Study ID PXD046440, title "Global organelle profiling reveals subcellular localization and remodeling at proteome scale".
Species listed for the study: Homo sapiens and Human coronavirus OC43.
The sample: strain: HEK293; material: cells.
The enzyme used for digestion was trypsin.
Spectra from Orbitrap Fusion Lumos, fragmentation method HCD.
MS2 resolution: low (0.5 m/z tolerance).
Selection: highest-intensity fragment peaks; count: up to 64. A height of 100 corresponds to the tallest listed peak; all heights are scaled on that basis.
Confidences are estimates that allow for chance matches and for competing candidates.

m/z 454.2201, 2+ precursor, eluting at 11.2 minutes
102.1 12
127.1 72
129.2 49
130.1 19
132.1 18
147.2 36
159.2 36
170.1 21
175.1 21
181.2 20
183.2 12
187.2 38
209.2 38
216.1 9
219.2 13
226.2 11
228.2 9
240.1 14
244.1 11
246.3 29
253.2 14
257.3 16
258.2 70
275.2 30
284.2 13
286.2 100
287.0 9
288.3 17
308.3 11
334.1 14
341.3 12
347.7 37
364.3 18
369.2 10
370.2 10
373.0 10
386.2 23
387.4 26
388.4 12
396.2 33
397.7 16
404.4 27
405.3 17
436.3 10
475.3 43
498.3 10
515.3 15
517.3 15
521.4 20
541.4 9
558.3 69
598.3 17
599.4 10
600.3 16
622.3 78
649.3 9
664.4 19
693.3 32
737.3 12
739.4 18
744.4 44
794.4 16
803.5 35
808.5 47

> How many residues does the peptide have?
It contains 7 residues.

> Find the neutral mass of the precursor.
The m/z less the proton mass (1.00728), all multiplied by 2, is 906.426 Da.

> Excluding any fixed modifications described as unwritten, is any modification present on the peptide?
Yes (oxidation on M3).

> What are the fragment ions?
147.2,y1
275.2,y2
404.4,y3
475.3,y4
622.3,y5
808.5,y6
286.2,b2
129.2,y1-H2O
257.3,y2-H2O
386.2,y3-H2O
258.2,a2
159.2,W immonium

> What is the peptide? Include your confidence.
1) VWM[+15.9949]AEQK (near certain, 99%)